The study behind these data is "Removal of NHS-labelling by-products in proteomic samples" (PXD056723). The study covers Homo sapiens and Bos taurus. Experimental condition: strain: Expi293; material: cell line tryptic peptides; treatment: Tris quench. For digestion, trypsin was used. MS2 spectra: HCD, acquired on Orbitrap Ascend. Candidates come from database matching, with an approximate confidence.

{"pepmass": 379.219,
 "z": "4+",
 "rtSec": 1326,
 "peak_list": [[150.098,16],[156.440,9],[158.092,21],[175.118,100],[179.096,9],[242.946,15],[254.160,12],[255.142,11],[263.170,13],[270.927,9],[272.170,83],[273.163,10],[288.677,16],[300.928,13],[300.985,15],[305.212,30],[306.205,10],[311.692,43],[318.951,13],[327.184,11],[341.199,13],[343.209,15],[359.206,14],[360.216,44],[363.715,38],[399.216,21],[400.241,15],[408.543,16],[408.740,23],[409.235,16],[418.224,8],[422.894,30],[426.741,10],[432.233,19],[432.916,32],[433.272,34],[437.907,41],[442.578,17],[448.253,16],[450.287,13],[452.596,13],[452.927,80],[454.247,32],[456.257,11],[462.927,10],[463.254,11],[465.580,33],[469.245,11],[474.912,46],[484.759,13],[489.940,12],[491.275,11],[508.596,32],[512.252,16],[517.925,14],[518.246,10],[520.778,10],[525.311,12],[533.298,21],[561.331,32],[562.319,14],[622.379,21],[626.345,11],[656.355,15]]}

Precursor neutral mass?
Evaluating 4 × (m/z − 1.00728) gives 1512.847 Da.

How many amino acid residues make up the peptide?
It has 10 residues.

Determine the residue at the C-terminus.
Arginine (R).

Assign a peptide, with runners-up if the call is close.
(tmtpro)-QQHPPPPPRR
Match probability: 0.99

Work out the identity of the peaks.
175.12 y1
263.17 y4++
622.38 y5
311.69 y5++
360.22 y6++
408.74 y7++
433.27 b1
561.33 b2
158.09 y1-NH3
305.21 tag ion

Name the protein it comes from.
Ataxin-7 (ATXN7, O15265, Homo sapiens), residues 48 to 57.

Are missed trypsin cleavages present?
It contains 1, located after R9.

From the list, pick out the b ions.
b1 and b2.

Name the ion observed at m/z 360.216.
m/z: 360.216 | Ion: y6++ | Description: the last 6 residues (PPPPRR), charge 2+